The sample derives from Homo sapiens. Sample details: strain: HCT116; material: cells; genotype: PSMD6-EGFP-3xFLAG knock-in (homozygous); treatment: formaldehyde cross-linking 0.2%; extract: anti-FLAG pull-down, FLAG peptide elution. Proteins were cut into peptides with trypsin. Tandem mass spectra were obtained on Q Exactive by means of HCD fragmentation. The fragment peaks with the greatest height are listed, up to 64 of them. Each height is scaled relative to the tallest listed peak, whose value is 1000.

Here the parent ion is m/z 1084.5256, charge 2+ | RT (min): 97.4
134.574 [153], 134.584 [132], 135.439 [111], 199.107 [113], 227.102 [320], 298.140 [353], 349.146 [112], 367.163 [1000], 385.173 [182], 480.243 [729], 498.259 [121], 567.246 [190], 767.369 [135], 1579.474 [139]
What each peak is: 567.246 y5+; 227.102 b2+ +[+26.0157]-EA; 298.140 b3+ +A; 385.173 b4+ +S; 498.259 b5+ +I; 367.163 b4-H2O+; 480.243 b5-H2O+; 199.107 a2+
Possible identities:
1) [+26.0157]-EAASILQELQVETYGSM[+15.9949]EK, toss-up, 40%
Neutral mass: 2167.037 Da